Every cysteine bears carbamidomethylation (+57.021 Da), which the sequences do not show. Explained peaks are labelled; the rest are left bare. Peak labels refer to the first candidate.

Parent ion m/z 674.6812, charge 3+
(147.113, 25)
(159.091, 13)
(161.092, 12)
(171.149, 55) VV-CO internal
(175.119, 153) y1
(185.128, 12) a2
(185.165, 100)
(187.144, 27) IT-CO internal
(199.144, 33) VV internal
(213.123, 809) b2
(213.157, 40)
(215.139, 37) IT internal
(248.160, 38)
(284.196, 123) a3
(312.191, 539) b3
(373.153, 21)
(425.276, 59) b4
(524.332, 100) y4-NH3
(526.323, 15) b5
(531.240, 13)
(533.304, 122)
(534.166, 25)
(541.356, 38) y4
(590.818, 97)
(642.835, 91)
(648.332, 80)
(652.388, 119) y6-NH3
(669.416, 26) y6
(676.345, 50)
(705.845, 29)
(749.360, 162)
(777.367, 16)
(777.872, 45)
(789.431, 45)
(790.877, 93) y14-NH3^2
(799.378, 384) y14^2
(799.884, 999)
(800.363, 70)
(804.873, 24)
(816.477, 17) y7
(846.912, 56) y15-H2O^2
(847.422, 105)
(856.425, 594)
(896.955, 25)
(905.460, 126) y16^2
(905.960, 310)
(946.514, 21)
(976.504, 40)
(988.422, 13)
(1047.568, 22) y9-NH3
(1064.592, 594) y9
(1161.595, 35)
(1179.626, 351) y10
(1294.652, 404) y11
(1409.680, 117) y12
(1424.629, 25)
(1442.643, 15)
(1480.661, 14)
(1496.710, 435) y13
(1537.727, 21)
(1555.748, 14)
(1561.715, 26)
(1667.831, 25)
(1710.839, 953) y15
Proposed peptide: [+42.0106]-AVVITSDDDTFFGAPLRR (very high, 99%)
Modifications: acetylation on the N-terminus | Elemental formula: C90H140N24O29 | Intensity explained: 63% | Bonds covered: 12 of 17 | Protein's organism: Sordaria macrospora

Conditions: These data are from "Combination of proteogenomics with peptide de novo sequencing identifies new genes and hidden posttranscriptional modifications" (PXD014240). The sample was sourced from Sordaria macrospora. Experimental condition: strain: R19027 (wild type); genotype: wild type; genome: PRJNA391581; material: mycelium; time: 7 days; medium: BMM liquid medium; method: trypsin digestion, pH 8. Protein digestion was performed with trypsin.